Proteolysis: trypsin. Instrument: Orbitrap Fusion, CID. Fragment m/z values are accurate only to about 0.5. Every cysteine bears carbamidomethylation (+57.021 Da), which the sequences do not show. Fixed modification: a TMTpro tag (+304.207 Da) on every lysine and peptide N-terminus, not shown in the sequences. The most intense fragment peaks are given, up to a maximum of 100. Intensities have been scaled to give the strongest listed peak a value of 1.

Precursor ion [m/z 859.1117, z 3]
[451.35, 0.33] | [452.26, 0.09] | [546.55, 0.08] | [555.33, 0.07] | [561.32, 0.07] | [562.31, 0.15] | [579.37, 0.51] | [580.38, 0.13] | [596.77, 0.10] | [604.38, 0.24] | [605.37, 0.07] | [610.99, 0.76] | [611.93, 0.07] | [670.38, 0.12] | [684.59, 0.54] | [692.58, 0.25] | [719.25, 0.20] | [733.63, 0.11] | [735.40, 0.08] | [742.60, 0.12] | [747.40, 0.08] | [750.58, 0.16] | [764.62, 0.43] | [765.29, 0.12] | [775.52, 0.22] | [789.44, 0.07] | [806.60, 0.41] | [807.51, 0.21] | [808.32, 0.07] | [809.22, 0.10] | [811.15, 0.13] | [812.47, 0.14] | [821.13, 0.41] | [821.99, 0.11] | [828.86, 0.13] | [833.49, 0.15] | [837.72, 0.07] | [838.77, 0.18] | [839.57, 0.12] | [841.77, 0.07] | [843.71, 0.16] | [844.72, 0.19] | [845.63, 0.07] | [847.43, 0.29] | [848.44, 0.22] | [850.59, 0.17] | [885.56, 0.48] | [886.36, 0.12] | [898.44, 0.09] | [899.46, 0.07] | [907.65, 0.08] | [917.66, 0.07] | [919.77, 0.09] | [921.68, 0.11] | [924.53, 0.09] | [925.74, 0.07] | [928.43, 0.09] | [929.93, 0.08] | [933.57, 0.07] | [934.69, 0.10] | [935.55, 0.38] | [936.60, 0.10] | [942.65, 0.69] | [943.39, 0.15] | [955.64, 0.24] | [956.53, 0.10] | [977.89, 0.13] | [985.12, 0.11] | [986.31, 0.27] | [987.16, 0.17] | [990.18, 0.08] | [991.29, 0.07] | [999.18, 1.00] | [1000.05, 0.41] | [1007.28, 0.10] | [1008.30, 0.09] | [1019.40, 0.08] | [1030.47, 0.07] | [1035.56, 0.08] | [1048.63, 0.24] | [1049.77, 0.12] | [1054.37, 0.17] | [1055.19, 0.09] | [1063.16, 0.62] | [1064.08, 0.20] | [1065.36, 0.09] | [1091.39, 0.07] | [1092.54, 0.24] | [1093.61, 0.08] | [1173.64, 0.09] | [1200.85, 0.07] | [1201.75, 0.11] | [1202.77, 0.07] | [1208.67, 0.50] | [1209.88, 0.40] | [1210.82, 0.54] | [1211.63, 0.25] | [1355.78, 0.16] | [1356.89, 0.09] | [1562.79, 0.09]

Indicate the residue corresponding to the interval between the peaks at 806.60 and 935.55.
gap=128.95; residue=glutamate (E); residue mass=129.04

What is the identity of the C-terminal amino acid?
Lysine (K).

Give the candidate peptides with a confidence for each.
AIDMYGHQFCIENLQK
ID confidence: 99%

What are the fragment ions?
y1 451.35
y1 isotope 452.26
y2-H2O 561.32
y2 579.37
y2 isotope 580.38
b3 604.38
b3 isotope 605.37
b8++ 610.99
b9++ 684.59
y3 692.58
b4 735.40
y9++ 742.60
b10++ 764.62
y4-NH3 789.44
y4 806.60
y4 isotope 807.51
y10++ 811.15
b11++ 821.13
b12++ 885.56
b5 898.44
b5 isotope 899.46
y5-H2O 917.66
b13-H2O++ 933.57
y5 935.55
y5 isotope 936.60
b13++ 942.65
b6 955.64
b6 isotope 956.53
b14-H2O++ 990.18
b14++ 999.18
y6 1048.63
y6 isotope 1049.77
b15++ 1063.16
b7 1092.54
b7 isotope 1093.61
y7 1208.67
y8 1355.78
y8 isotope 1356.89

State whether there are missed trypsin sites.
Count: 0.

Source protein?
Acetyl-CoA carboxylase 1 (ACACA, Q13085), residues 1107 to 1122.